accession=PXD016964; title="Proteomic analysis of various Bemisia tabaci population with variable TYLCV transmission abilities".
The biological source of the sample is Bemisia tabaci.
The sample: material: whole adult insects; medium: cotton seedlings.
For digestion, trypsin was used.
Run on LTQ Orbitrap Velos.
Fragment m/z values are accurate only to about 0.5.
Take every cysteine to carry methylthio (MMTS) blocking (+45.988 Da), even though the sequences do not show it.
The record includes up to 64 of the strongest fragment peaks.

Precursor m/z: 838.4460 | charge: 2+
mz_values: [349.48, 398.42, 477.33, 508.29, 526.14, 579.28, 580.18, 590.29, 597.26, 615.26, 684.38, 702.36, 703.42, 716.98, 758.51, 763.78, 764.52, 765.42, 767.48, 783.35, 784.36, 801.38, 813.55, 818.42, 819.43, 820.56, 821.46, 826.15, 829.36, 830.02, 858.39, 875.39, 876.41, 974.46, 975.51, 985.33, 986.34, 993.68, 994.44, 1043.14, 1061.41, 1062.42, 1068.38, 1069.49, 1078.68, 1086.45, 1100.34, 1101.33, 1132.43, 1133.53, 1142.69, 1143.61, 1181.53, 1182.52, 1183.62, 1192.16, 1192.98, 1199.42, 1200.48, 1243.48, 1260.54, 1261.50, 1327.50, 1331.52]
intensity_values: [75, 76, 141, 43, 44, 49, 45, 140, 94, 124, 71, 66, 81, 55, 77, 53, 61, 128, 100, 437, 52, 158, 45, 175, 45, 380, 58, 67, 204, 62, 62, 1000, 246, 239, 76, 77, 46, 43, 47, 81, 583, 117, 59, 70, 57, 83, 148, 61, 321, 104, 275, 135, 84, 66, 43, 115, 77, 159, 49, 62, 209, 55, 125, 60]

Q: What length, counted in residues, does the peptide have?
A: 17 residues long.

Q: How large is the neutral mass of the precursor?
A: Neutral mass: 1674.877 Da; formula: (m/z − 1.00728) × 2.

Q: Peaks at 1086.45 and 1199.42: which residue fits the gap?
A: The two peaks differ by 112.97; this matches leucine or isoleucine (L/I), residue mass 113.08.

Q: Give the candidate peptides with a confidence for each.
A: AATTAQASVGDLLQTTK [0.99]

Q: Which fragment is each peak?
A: 477.33 (y4); 526.14 (b6-H2O); 590.29 (y5); 597.26 (b7-H2O); 615.26 (b7); 684.38 (b8-H2O); 702.36 (b8); 703.42 (y6); 716.98 (y14 2+); 767.48 (y15 2+); 783.35 (b9-H2O); 801.38 (b9); 818.42 (y7); 819.43 (y7 isotope); 829.36 (prec-H2O 2+); 875.39 (y8); 876.41 (y8 isotope); 974.46 (y9); 975.51 (y9 isotope); 1061.41 (y10); 1062.42 (y10 isotope); 1068.38 (b12-H2O); 1069.49 (b12-NH3); 1086.45 (b12); 1132.43 (y11); 1133.53 (y11 isotope); 1181.53 (b13-H2O); 1199.42 (b13); 1200.48 (b13 isotope); 1243.48 (y12-NH3); 1260.54 (y12); 1261.50 (y12 isotope); 1327.50 (b14); 1331.52 (y13)